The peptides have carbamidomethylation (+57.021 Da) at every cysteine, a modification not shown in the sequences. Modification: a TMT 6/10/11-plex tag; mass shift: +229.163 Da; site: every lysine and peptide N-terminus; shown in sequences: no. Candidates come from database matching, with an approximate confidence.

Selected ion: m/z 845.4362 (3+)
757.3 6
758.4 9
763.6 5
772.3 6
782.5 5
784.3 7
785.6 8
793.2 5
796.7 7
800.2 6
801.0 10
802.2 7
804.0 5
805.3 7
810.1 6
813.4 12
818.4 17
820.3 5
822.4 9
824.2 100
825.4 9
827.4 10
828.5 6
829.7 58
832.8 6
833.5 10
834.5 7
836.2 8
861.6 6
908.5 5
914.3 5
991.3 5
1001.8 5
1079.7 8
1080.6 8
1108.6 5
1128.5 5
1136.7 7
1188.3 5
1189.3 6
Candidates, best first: {"CTVIGGSGFLGQHM[Oxidation]VEQLLSR": "90%"}
PTMs: oxidation on M14
Elemental formula: C106[13C]4H181N30[15N]O33S2
Theoretical neutral mass: 2533.2984 Da
Precursor mass error: -4.6 ppm
Matched intensity: 5%
Backbone bonds with an ion: 1 of 20
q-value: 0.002
Protein match: Sterol-4-alpha-carboxylate 3-dehydrogenase, decarboxylating (Nsdhl, Q5PPL3)
Species: Rattus norvegicus
Measured neutral mass: 2533.287 Da
Residues whose order the peaks leave open: C1-F9, L10-R21
Peak annotations:
m/z 827.4: y(7)-NH3
m/z 828.5: y(7)-NH3 M+1
m/z 1108.6: b(9)

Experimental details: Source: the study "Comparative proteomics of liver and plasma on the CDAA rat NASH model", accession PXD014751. Sample species: Rattus norvegicus. Experimental condition: strain: Han Wistar (RjHan:WI); time: 12 weeks on diet; diet: CDAA and CSAA animals mixed in one TMT plex. Protease for the digest: trypsin. Instrument: Orbitrap Fusion Lumos; fragmentation: CID. Fragment m/z values are accurate only to about 0.5.